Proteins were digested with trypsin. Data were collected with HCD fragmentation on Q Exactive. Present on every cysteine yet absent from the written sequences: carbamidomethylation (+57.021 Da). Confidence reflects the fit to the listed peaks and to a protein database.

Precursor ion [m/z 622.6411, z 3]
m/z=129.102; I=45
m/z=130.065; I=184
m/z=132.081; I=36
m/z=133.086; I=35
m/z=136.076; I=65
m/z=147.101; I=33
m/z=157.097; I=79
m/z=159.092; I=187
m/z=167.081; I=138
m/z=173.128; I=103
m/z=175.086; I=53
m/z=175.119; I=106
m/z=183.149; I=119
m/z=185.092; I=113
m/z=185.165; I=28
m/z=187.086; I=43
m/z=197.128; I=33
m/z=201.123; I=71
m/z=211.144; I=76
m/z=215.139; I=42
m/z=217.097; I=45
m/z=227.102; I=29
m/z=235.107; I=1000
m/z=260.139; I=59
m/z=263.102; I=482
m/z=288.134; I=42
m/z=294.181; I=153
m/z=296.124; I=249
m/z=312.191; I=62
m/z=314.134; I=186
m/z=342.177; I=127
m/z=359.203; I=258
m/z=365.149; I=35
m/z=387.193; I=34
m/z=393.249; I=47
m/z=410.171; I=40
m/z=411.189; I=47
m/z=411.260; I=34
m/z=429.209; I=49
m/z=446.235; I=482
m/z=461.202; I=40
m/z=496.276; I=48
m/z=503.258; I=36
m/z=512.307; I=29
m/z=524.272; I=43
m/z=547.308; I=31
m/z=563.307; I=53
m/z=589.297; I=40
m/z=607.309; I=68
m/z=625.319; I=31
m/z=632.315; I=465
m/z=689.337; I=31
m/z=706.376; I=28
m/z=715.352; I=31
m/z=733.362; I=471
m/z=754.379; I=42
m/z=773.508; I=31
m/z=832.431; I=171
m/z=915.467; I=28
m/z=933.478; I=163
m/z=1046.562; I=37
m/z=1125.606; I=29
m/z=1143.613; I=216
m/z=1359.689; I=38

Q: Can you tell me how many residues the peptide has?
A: Residue count: 16.

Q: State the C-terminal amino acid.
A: Arginine, i.e. R.

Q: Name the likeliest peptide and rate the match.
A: DFFPSEPLTVTWSPSR
Estimated probability: 0.99
Competing matches: none

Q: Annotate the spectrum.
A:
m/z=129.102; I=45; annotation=unknown
m/z=130.065; I=184; annotation=unknown
m/z=132.081; I=36; annotation=unknown
m/z=133.086; I=35; annotation=unknown
m/z=136.076; I=65; annotation=unknown
m/z=147.101; I=33; annotation=unknown
m/z=157.097; I=79; annotation=internal-PS-CO
m/z=159.092; I=187; annotation=imm. W
m/z=167.081; I=138; annotation=internal-PS-H2O
m/z=173.128; I=103; annotation=internal-TV-CO
m/z=175.086; I=53; annotation=unknown
m/z=175.119; I=106; annotation=y1
m/z=183.149; I=119; annotation=internal-PL-CO
m/z=185.092; I=113; annotation=internal-PS
m/z=185.165; I=28; annotation=unknown
m/z=187.086; I=43; annotation=unknown
m/z=197.128; I=33; annotation=internal-LT-H2O
m/z=201.123; I=71; annotation=internal-TV
m/z=211.144; I=76; annotation=internal-PL
m/z=215.139; I=42; annotation=internal-LT
m/z=217.097; I=45; annotation=unknown
m/z=227.102; I=29; annotation=internal-EP
m/z=235.107; I=1000; annotation=a2
m/z=260.139; I=59; annotation=internal-TW-CO
m/z=263.102; I=482; annotation=b2
m/z=288.134; I=42; annotation=internal-TW
m/z=294.181; I=153; annotation=internal-PLT-H2O
m/z=296.124; I=249; annotation=internal-PSE-H2O
m/z=312.191; I=62; annotation=internal-PLT
m/z=314.134; I=186; annotation=internal-PSE
m/z=342.177; I=127; annotation=y3-NH3
m/z=359.203; I=258; annotation=y3
m/z=365.149; I=35; annotation=unknown
m/z=387.193; I=34; annotation=unknown
m/z=393.249; I=47; annotation=unknown
m/z=410.171; I=40; annotation=b3
m/z=411.189; I=47; annotation=internal-PSEP
m/z=411.260; I=34; annotation=internal-PLTV
m/z=429.209; I=49; annotation=y4-NH3
m/z=446.235; I=482; annotation=y4
m/z=461.202; I=40; annotation=internal-FPSE
m/z=496.276; I=48; annotation=unknown
m/z=503.258; I=36; annotation=unknown
m/z=512.307; I=29; annotation=internal-PLTVT
m/z=524.272; I=43; annotation=internal-PSEPL
m/z=547.308; I=31; annotation=unknown
m/z=563.307; I=53; annotation=y10-H2O 2+
m/z=589.297; I=40; annotation=unknown
m/z=607.309; I=68; annotation=unknown
m/z=625.319; I=31; annotation=internal-PSEPLT
m/z=632.315; I=465; annotation=y5
m/z=689.337; I=31; annotation=unknown
m/z=706.376; I=28; annotation=unknown
m/z=715.352; I=31; annotation=y6-H2O
m/z=733.362; I=471; annotation=y6
m/z=754.379; I=42; annotation=unknown
m/z=773.508; I=31; annotation=unknown
m/z=832.431; I=171; annotation=y7
m/z=915.467; I=28; annotation=y8-H2O
m/z=933.478; I=163; annotation=y8
m/z=1046.562; I=37; annotation=y9
m/z=1125.606; I=29; annotation=y10-H2O
m/z=1143.613; I=216; annotation=y10
m/z=1359.689; I=38; annotation=y12